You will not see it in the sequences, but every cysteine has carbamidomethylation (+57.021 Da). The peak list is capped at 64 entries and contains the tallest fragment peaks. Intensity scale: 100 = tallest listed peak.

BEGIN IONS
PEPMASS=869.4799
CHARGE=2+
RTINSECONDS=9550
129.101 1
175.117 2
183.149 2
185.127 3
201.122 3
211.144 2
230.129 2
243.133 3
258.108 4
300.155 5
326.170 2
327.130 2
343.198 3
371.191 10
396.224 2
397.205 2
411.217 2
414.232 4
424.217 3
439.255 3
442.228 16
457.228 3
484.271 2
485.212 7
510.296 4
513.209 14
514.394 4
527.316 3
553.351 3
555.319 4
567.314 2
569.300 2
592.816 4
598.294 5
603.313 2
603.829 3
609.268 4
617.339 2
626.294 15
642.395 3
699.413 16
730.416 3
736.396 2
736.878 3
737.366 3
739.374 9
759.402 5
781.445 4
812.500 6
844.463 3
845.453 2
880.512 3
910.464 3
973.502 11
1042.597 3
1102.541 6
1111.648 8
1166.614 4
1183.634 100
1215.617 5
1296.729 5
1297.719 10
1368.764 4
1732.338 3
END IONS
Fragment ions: 175.12: y1 +R | 617.34: y5 | 730.42: y6 +L | 844.46: y7 +N | 973.50: y8 +E | 1183.63: y10 +PI | 1296.73: y11 +L | 258.11: b3 +AAD | 371.19: b4 +L | 442.23: b5 +A | 555.32: b6 +L | 1166.61: y10-NH3 | 424.22: b5-H2O | 343.20: a4 | 414.23: a5 | 527.32: a6 | 183.15: internal-LP-CO | 185.13: internal-LA | 211.14: internal-LP | 243.13: internal-IE | 300.16: internal-ADL | 567.31: internal-PIENL
Proposed peptide: AADLALPIENLNLQSR
Match confidence: 0.99
PTMs: none
Formula: C75H128N22O25
Monoisotopic mass: 1736.9421 Da
Precursor error: +1.8 ppm
Intensity explained: 50%
Backbone bonds with an ion: 9 of 15
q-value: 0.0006
From protein: DNA-directed RNA polymerase subunit alpha (rpoA, A0A2I1I1N7)
Location: 244-259
Species: Schaalia odontolytica
Termini: one end was not made by the enzyme

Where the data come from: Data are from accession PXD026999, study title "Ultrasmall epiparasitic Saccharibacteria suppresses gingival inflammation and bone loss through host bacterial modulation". The sample was prepared from Schaalia odontolytica. Recorded for this sample: material: cell wall; medium: brain heart infusion (BHI) broth; time: 24 h growth; extract: mutanolysin-released cell wall proteins. Peptides were generated by digestion with trypsin. Tandem mass spectra were obtained on Orbitrap Fusion.